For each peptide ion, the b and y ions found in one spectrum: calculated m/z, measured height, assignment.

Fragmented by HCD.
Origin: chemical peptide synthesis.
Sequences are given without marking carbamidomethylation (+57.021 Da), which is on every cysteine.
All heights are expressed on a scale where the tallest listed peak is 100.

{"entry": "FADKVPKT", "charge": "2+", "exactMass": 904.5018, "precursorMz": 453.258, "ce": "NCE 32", "peakList": [[345.213, 100, "y3"], [561.303, 45, "b5"], [219.113, 36, "b2"], [120.066, 30, "y1"], [687.404, 26, "y6"], [758.441, 23, "y7"], [248.160, 16, "y2"], [462.235, 16, "b4"], [334.140, 12, "b3"], [444.282, 11, "y4"], [379.724, 10, "y7²⁺"], [572.377, 9, "y5"], [658.356, 7, "b6"], [393.729, 6, "b7²⁺"], [344.205, 5, "y6²⁺"], [286.692, 3, "y5²⁺"]]}

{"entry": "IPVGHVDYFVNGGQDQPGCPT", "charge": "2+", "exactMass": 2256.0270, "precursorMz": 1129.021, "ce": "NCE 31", "peakList": [[531.223, 100, "y5"], [217.118, 61, "y2"], [1127.588, 26, "b10"], [377.149, 21, "y3"], [1028.520, 20, "b9"], [1726.818, 19, "b16"], [1241.631, 15, "b11"], [881.452, 14, "b8"], [1598.760, 13, "b15"], [718.388, 12, "b7"], [603.361, 10, "b6"], [799.884, 8, "b15²⁺"], [1483.733, 8, "b14"], [504.293, 6, "b5"], [211.144, 4, "b2"], [659.282, 4, "y6"], [863.913, 4, "b16²⁺"], [1298.653, 4, "b12"], [1355.674, 4, "b13"]]}

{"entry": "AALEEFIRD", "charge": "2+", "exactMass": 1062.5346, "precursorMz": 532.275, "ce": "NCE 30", "peakList": [[808.384, 100, "y6"], [679.341, 90, "y5"], [921.468, 47, "y7"], [550.298, 35, "y4"], [143.081, 26, "b2"], [134.045, 21, "y1"], [256.166, 20, "b3"], [290.146, 17, "y2"], [403.230, 12, "y3"], [461.237, 11, "y7²⁺"], [661.319, 9, "b6"]]}

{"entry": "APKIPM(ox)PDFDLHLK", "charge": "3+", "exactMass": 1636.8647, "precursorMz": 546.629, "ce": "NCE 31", "peakList": [[984.515, 100, "y8"], [410.276, 52, "b4"], [772.435, 45, "y6"], [492.761, 40, "y8²⁺"], [254.168, 33, "b5²⁺"], [614.805, 27, "y10²⁺"], [327.686, 24, "b6²⁺"], [654.364, 23, "b6"], [510.340, 19, "y4"], [625.367, 18, "y5"], [260.197, 17, "y2"], [147.113, 16, "y1"], [887.462, 15, "y7"], [169.097, 14, "b2"], [297.192, 13, "b3"], [397.256, 12, "y3"], [783.921, 10, "y13²⁺"], [507.329, 9, "b5"], [1228.603, 9, "y10"], [735.395, 8, "y12²⁺"], [671.347, 7, "y11²⁺"], [386.721, 4, "y6²⁺"], [433.726, 3, "b8²⁺"]]}

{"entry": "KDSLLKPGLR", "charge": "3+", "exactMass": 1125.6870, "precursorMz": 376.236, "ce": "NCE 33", "peakList": [[442.277, 100, "y4"], [221.642, 28, "y4²⁺"], [345.224, 25, "y3"], [175.119, 16, "y1"], [570.372, 11, "y5"], [244.129, 9, "b2"], [683.456, 7, "y6"], [288.203, 4, "y2"], [444.245, 4, "b4"], [499.803, 3, "y9²⁺"], [285.690, 2, "y5²⁺"], [331.161, 2, "b3"], [557.329, 2, "b5"]]}

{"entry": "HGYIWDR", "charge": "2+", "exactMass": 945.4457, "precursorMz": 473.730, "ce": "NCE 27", "peakList": [[809.394, 100, "y6"], [752.373, 37, "y5"], [195.088, 36, "b2"], [175.119, 27, "y1"], [589.309, 16, "y4"], [358.151, 14, "b3"], [476.225, 12, "y3"], [772.341, 10, "b6"], [471.235, 8, "b4"], [290.146, 2, "y2"], [657.314, 2, "b5"]]}

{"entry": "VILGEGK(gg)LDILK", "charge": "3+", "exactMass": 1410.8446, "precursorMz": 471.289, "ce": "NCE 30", "peakList": [[600.353, 100, "y10²⁺"], [213.160, 66, "b2"], [543.811, 63, "y9²⁺"], [1086.615, 59, "y9"], [900.551, 55, "y7"], [147.113, 43, "y1"], [601.392, 43, "y5"], [260.197, 35, "y2"], [488.308, 29, "y4"], [515.301, 24, "y8²⁺"], [1029.594, 21, "y8"], [373.281, 20, "y3"], [843.530, 15, "y6"], [450.779, 14, "y7²⁺"], [656.895, 10, "y11²⁺"], [422.269, 9, "y6²⁺"], [326.244, 3, "b3"]]}